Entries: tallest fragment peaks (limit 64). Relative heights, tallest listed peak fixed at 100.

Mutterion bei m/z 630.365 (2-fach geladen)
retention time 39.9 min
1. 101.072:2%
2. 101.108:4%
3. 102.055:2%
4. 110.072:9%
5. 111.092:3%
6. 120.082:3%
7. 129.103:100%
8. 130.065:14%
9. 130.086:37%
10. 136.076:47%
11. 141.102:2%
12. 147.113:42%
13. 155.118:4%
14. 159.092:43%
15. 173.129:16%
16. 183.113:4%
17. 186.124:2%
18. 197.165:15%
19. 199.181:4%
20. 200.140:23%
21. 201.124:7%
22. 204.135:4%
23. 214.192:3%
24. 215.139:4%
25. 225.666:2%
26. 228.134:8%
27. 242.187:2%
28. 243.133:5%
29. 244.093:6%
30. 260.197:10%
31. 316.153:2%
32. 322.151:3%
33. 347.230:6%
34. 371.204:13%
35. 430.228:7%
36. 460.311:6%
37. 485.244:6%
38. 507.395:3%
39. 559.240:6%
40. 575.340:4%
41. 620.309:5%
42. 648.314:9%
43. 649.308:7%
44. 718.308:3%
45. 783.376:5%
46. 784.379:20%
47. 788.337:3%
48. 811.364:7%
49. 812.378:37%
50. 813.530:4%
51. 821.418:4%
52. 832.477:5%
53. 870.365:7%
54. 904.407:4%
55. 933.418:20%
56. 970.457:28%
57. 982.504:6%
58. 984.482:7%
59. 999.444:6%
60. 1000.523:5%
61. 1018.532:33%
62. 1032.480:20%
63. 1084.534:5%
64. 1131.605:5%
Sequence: KIADGSLDLSIK (prob. 0.99)
Calculated monoisotopic mass: 1258.7133 Da
Matched intensity: 38%
Protein: Lipoprotein (TPE_1058, S6A8B8)
Position in protein: 334-345
Observed mass: 1258.715 Da
Peak identities:
- y1-H2O+, 129.10
- y1+, 147.11
- y1-NH3+, 130.09
- y10+, 1018.53
- y2+, 260.20
- y4+, 460.31
- y3+, 347.23
- ADG internal, 244.09
- b10-H2O+, 982.50
- b8-NH3+, 783.38
- b10+, 1000.52
- y11+, 1131.61
- y8+, 832.48
- y5+, 575.34
- a1+, 101.11
- a2+, 214.19
- SLD internal, 316.15
- b2+, 242.19

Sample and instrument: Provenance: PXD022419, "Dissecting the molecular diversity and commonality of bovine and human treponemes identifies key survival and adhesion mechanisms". Enzyme: trypsin. Instrument used: Q Exactive.